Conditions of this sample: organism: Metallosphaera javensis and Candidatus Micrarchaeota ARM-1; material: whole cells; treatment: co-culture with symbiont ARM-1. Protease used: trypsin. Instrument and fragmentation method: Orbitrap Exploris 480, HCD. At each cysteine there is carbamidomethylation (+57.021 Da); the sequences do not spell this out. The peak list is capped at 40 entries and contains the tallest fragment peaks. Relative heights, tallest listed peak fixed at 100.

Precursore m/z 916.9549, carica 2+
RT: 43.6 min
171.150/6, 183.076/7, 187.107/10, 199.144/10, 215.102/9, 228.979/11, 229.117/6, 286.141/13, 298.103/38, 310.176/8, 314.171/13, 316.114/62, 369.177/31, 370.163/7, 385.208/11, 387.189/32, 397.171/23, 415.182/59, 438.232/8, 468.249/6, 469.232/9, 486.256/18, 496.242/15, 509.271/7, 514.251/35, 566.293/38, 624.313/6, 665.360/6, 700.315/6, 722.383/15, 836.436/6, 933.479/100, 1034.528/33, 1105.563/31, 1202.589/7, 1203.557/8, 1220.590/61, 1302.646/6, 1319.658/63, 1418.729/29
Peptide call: EADVVVDATPNGVGAQYK
Reliability: 99%
Modifications: none
Calculated monoisotopic mass: 1831.8952 Da
Precursor error: +0.0 ppm
Explained intensity: 89%
Cleavages seen: 13 of 17
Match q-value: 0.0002
Neutral mass: 1831.895 Da
Explained peaks:
171.150/6 VV-28 internal, 183.076/7 b2-18, 187.107/10 DV-28 internal, 199.144/10 VV internal, 215.102/9 DV internal, 228.979/11 unknown, 229.117/6 unknown, 286.141/13 ADV internal, 298.103/38 b3-18, 310.176/8 y2, 314.171/13 DVV internal, 316.114/62 b3, 369.177/31 unknown, 370.163/7 unknown, 385.208/11 ADVV internal, 387.189/32 a4, 397.171/23 b4-18, 415.182/59 b4, 438.232/8 y3, 468.249/6 unknown, 469.232/9 unknown, 486.256/18 a5, 496.242/15 b5-18, 509.271/7 y4, 514.251/35 b5, 566.293/38 y5, 624.313/6 unknown, 665.360/6 y6, 700.315/6 unknown, 722.383/15 y7, 836.436/6 unknown, 933.479/100 y9, 1034.528/33 y10, 1105.563/31 y11, 1202.589/7 y12-18, 1203.557/8 y12-17, 1220.590/61 y12, 1302.646/6 unknown, 1319.658/63 y13, 1418.729/29 y14